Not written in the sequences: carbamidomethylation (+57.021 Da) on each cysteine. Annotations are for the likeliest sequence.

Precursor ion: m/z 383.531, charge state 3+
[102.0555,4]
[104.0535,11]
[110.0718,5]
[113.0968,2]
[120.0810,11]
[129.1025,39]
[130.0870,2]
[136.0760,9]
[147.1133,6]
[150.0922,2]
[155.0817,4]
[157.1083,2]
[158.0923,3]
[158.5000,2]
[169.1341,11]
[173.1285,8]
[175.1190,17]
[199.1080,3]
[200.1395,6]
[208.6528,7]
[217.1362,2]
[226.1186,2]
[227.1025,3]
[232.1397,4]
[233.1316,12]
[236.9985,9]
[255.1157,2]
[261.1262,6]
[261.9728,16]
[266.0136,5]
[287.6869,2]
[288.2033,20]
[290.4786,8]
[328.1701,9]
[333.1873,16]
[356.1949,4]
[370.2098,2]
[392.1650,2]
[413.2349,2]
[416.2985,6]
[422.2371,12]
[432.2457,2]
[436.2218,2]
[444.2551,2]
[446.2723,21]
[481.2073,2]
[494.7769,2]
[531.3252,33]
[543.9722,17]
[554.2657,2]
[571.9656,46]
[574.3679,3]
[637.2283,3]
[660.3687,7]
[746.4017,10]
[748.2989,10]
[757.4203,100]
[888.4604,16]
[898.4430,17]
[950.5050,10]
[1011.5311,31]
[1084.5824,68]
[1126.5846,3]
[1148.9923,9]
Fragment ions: y1 (175.1190), y2 (288.2033), y3 (416.2985), y3(2+) (208.6528), y4 (531.3252), y5 (660.3687), y6 (757.4203), y7 (888.4604), b2 (261.1262), b3 (392.1650), y1-H2O (157.1083), y1-NH3 (158.0923), y3-NH3(2+) (200.1395), y6-H2O(2+) (370.2098), y7-NH3(2+) (436.2218), b3-CH4SO (328.1701), b5-CH4SO (554.2657), a2 (233.1316), imm E (102.0555), imm M (104.0535)
Call: M[Oxidation]LMPEDKIR (0.99)
PTMs: oxidation on M1
Calculated monoisotopic mass: 1147.5730 Da
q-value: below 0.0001
From protein: RNA polymerase sigma factor RpoD (rpoD, P00579)
Position in protein: 487-495
Organism: Escherichia coli
Neutral mass: 1147.571 Da
Order taken from the database: M1-L2

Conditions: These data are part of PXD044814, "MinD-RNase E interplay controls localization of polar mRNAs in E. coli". In terms of species, the sample is from Escherichia coli. Recorded for this sample: strain: chi1488 (minicell-producing); material: minicells (cell poles); extract: anti-GFP pull-down of MS2-GFP-bound RNA, on-bead tryptic digest. Proteins were subjected to digestion with trypsin. Tandem mass spectra were obtained on Q Exactive Plus. Note that fragments of known charge are reported as if singly charged.